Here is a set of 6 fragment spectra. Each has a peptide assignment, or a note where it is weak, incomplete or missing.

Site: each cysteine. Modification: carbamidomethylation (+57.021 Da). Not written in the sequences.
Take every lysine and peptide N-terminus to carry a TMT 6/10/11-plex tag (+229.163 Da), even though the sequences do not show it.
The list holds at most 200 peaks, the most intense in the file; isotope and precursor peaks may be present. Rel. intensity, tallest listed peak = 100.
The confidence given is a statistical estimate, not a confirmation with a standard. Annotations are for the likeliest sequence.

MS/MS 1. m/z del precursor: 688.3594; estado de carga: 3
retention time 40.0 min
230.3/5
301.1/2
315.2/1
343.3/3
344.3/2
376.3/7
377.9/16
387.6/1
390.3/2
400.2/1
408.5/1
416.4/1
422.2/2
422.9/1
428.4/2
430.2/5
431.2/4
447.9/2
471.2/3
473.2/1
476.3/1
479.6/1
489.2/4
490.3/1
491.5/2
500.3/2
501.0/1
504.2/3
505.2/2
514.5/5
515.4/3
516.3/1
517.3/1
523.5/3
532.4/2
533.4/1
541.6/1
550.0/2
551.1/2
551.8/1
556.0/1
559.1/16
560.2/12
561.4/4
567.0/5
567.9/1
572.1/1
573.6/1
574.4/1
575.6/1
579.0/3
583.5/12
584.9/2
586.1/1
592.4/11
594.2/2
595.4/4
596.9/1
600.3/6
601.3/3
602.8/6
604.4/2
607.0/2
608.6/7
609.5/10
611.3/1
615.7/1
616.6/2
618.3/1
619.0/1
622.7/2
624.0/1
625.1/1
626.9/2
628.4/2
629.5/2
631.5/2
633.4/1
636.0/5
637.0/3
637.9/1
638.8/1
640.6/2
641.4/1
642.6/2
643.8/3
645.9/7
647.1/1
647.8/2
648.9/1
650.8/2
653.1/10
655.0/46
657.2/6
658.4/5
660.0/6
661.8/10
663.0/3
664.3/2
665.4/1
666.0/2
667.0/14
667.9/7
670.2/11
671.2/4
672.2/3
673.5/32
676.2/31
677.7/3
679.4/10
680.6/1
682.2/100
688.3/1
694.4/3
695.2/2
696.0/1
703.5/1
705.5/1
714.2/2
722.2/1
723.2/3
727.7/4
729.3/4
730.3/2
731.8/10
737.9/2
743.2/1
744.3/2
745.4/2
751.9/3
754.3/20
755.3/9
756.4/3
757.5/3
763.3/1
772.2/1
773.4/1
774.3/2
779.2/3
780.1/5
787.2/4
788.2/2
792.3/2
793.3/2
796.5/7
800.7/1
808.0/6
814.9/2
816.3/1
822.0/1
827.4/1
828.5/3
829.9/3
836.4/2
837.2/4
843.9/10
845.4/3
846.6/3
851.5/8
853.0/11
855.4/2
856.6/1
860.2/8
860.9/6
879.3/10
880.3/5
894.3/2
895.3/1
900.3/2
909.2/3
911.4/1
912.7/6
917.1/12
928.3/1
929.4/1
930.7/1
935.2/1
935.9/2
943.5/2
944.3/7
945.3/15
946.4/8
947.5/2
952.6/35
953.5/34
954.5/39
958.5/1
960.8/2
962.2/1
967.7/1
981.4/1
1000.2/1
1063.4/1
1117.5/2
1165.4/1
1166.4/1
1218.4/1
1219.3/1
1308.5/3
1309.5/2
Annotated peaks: {"754.3": "y8", "377.9": "y8(2+)", "592.4": "y13(2+)", "636.0": "y14(2+)", "679.4": "y15(2+)", "430.2": "b2", "879.3": "b7", "655.0": "b12(2+)", "731.8": "b14(2+)", "583.5": "y13-H2O(2+) or y6-NH3", "843.9": "b17-H2O(2+) or b17-NH3(2+)", "682.2": "precursor-H2O(3+)", "755.3": "y8+i", "880.3": "b7+i"}
Interpretation: SLSTSSSPSSGTPGPSGLAR with an M+1 precursor (probable)

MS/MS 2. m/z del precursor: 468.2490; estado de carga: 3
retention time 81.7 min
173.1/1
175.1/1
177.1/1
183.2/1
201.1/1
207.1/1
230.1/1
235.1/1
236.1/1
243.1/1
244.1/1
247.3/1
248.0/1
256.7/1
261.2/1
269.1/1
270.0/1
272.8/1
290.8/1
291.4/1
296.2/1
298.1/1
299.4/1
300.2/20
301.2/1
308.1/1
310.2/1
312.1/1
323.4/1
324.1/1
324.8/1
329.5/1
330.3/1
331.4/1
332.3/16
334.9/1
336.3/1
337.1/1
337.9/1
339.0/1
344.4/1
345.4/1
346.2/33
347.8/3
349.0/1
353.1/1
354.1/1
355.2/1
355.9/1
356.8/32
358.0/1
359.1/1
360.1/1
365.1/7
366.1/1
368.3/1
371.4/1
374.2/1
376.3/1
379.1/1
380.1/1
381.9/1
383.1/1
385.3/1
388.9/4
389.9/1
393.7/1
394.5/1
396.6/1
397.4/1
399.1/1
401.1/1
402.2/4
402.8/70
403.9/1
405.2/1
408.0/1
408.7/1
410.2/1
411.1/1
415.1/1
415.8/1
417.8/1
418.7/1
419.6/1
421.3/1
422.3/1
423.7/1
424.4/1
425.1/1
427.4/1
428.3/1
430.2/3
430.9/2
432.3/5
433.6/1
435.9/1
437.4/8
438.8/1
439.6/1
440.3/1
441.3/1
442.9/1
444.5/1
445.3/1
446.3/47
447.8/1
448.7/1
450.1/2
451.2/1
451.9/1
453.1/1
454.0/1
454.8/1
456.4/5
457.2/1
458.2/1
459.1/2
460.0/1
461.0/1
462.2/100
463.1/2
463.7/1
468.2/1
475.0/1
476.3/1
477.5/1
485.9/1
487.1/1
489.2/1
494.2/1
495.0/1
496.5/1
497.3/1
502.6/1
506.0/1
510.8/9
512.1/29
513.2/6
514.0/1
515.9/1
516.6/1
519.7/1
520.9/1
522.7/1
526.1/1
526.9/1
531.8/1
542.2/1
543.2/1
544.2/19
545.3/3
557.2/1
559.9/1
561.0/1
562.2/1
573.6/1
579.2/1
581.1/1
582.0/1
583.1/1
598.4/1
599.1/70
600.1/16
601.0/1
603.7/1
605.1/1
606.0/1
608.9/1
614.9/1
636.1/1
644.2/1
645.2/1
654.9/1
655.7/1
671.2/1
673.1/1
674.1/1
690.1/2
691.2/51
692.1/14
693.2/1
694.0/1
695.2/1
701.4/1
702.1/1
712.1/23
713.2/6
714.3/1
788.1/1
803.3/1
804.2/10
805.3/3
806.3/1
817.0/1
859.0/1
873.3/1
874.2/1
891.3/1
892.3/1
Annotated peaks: {"365.1": "y2", "512.1": "y3", "599.1": "y4", "300.2": "y4(2+)", "712.1": "y5", "356.8": "y5(2+)", "430.2": "y6(2+)", "544.2": "b3", "691.2": "b4", "346.2": "b4(2+)", "804.2": "b5", "402.8": "b5(2+)", "446.3": "b6(2+)", "347.8": "y5-H2O(2+)", "437.4": "b6-H2O(2+)", "510.8": "b7-H2O(2+)", "462.2": "precursor-H2O(3+)", "366.1": "y2+i", "513.2": "y3+i", "545.3": "b3+i", "600.1": "y4+i", "692.1": "b4+i", "713.2": "y5+i", "805.3": "b5+i"}
Interpretation: EQGFLSFW(kyn)R (probable)

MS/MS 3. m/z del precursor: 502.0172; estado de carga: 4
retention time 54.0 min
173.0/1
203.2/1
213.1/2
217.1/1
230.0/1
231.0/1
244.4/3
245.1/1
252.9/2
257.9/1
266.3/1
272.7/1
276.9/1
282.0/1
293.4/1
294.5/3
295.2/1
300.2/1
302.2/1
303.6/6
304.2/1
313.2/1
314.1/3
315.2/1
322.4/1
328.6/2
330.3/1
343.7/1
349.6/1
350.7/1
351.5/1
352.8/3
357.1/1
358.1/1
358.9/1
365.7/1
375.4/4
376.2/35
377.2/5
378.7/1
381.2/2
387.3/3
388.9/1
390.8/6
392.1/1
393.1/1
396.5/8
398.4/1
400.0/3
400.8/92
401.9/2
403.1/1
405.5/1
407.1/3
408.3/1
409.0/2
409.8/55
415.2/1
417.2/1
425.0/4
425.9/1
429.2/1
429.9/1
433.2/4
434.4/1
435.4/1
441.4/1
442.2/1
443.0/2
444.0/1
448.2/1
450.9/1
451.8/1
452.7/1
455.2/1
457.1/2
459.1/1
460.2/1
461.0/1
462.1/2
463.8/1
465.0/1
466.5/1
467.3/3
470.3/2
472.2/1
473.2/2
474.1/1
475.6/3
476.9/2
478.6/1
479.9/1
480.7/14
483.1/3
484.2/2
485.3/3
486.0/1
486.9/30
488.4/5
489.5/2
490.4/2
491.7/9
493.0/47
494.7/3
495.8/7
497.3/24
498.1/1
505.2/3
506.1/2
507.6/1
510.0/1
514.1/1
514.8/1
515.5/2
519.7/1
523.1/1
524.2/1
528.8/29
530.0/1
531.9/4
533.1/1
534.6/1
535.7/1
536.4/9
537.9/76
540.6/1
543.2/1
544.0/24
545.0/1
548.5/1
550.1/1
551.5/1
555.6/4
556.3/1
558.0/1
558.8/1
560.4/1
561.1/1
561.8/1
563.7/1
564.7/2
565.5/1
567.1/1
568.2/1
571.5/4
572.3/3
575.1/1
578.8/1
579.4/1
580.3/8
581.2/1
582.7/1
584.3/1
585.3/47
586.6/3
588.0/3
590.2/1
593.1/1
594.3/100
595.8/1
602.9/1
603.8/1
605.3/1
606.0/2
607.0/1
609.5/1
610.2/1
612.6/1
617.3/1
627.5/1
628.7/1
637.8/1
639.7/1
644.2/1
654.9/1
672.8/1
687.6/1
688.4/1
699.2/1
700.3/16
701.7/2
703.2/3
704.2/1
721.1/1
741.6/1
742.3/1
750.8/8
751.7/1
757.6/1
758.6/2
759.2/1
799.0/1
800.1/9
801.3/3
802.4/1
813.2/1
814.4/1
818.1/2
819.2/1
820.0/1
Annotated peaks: {"376.2": "y1", "505.2": "y2", "409.8": "y5(2+)", "544.0": "y12(3+)", "585.3": "b3", "537.9": "b7(2+)", "594.3": "b8(2+)", "750.8": "b11(2+)", "528.8": "b7-H2O(2+)", "700.3": "b4 or b10(2+)"}
Interpretation: FHADICTLPDTEK (confident)

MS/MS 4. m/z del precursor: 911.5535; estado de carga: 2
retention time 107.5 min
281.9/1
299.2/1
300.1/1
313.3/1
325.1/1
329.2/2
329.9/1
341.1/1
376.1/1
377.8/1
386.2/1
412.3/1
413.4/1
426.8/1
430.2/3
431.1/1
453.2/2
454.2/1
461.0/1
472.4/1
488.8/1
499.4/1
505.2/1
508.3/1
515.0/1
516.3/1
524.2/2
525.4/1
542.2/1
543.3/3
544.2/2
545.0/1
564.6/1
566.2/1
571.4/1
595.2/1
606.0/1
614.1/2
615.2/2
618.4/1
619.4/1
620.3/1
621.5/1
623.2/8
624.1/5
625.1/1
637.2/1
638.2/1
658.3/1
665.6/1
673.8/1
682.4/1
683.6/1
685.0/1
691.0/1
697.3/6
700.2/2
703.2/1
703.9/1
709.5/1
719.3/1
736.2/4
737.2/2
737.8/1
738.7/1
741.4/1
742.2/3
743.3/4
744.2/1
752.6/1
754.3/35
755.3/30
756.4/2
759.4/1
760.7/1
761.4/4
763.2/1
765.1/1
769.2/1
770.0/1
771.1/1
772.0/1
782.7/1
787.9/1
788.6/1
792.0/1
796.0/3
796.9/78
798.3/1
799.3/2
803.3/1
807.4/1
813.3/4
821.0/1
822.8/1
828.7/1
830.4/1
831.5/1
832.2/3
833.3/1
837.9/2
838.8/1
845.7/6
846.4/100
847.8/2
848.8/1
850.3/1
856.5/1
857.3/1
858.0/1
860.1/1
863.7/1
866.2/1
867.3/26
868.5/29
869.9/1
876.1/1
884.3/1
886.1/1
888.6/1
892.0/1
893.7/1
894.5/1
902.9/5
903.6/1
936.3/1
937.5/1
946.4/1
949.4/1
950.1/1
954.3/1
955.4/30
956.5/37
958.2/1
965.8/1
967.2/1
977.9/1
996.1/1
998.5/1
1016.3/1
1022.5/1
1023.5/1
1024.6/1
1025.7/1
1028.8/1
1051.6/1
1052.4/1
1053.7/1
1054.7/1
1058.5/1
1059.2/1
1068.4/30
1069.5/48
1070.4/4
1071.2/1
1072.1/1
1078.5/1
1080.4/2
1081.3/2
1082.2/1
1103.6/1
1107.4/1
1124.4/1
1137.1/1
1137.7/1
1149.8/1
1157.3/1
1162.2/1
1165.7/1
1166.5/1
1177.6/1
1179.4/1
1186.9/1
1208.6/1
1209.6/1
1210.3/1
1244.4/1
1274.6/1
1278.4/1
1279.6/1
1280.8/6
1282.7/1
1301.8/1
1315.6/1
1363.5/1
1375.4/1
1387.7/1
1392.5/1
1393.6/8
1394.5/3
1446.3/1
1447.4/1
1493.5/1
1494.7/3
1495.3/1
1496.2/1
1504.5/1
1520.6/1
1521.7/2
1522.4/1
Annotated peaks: {"754.3": "y7", "867.3": "y8", "1080.4": "y11", "614.1": "b4", "742.2": "b5", "955.4": "b8", "1068.4": "b9", "736.2": "y7-H2O"}
Interpretation: VTIAQGGVLPNIQAVL (confident)

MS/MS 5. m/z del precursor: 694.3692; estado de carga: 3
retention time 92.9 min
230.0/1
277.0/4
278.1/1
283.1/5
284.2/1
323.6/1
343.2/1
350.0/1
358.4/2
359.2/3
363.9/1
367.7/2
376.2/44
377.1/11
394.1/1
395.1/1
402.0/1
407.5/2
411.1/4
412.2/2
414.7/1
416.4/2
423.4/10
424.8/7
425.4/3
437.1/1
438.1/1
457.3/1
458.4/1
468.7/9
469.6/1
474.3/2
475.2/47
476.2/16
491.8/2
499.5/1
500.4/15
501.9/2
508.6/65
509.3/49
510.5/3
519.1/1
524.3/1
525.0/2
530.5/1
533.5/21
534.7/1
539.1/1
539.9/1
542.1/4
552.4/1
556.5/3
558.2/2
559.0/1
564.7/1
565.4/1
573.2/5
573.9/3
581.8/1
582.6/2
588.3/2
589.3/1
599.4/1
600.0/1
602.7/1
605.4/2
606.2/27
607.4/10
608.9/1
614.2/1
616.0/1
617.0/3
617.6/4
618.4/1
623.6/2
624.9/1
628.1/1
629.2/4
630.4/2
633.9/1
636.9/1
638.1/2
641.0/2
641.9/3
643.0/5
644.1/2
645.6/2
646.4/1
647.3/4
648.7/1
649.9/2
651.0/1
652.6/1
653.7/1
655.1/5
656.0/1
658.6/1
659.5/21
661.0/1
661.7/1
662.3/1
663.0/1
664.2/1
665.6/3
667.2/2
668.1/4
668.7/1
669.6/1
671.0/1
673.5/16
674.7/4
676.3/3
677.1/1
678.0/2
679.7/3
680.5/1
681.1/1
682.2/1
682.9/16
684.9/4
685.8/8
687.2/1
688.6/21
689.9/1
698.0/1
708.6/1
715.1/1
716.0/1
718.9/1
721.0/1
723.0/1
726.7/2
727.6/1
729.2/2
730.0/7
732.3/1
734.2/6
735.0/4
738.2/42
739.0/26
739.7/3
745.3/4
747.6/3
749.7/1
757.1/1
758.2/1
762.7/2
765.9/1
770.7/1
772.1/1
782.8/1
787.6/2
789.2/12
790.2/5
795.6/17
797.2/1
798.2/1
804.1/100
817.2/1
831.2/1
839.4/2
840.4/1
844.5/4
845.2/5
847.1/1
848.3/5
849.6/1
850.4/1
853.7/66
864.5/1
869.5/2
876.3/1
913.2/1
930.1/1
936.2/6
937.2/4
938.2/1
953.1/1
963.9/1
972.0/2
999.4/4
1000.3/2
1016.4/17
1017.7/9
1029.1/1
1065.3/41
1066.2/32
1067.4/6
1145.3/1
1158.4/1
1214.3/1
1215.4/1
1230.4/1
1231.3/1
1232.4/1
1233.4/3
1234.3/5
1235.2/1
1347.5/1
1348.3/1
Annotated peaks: {"376.2": "y1", "475.2": "y2", "606.2": "y3", "734.2": "y4", "848.3": "y5", "1016.4": "y7", "508.6": "y7(2+)", "726.7": "y10(2+)", "629.2": "b4", "789.2": "b5", "468.7": "b6(2+)", "1065.3": "b7", "533.5": "b7(2+)", "1233.4": "b9", "738.2": "b11(2+)", "804.1": "b12(2+)", "853.7": "b13(2+)", "999.4": "y7-NH3", "377.1": "y1+i", "476.2": "y2+i", "630.4": "b4+i", "735.0": "y4+i", "790.2": "b5+i", "1000.3": "y7-NH3+i", "1066.2": "b7+i"}
Interpretation: ITNACFEPANQMVK (confident)

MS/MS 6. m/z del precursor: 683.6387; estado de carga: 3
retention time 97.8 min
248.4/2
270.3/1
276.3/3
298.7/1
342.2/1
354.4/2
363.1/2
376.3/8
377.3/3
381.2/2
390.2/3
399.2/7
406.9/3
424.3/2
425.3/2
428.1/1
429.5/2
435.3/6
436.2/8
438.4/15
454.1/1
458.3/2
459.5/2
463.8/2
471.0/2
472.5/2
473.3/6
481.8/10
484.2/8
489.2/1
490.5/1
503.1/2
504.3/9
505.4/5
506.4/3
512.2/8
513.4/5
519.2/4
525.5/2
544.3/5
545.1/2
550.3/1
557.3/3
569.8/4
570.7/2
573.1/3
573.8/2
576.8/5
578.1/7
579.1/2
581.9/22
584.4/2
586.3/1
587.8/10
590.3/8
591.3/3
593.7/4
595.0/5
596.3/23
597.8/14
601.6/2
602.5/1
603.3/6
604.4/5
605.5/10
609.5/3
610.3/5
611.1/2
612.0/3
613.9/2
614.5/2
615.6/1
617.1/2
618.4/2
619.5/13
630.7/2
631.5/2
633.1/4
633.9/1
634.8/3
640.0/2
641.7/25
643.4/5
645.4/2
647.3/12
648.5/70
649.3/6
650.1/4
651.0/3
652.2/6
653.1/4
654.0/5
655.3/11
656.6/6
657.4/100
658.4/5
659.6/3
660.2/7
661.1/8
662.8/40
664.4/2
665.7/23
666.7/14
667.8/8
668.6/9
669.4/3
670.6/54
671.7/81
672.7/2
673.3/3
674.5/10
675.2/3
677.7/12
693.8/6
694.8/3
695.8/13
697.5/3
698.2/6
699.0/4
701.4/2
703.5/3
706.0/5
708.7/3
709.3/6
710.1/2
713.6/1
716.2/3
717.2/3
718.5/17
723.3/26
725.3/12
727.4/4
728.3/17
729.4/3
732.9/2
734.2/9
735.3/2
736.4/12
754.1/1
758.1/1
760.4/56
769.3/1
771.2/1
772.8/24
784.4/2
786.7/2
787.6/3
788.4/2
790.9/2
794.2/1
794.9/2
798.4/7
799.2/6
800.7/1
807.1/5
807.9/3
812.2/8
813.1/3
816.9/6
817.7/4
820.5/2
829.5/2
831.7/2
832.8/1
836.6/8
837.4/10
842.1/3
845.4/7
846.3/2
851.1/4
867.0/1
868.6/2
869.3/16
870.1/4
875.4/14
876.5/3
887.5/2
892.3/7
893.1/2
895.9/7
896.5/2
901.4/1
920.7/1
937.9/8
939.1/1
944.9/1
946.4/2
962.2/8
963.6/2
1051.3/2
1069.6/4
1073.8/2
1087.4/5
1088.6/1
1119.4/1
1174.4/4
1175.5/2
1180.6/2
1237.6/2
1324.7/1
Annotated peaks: {"436.2": "y3", "596.3": "y4", "725.3": "y5", "812.2": "y6", "869.3": "y7", "1087.4": "y8", "1174.4": "y9", "587.8": "y9(2+)", "557.3": "b3", "728.3": "b5", "875.4": "b6", "438.4": "b6(2+)", "481.8": "b7(2+)", "1180.6": "b8", "619.5": "b9(2+)", "662.8": "b10(2+)", "581.9": "b8-H2O(2+)", "718.5": "y11(2+) or b11-H2O(2+)", "677.7": "precursor-H2O(3+)", "729.4": "b5+i", "813.1": "y6+i", "870.1": "y7+i", "876.5": "b6+i", "1088.6": "y8+i", "1175.5": "y9+i"}
Interpretation: LDVGNFSW(diox)GSECCTR (possible)

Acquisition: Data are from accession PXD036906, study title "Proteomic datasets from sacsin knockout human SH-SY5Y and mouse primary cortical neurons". Organism(s): Mus musculus. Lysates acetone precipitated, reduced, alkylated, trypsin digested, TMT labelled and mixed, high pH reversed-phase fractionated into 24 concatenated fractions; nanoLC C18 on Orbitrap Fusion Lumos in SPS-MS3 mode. The protease used was trypsin. Fragmentation method: CID. MS2 resolution: low (0.5 m/z tolerance).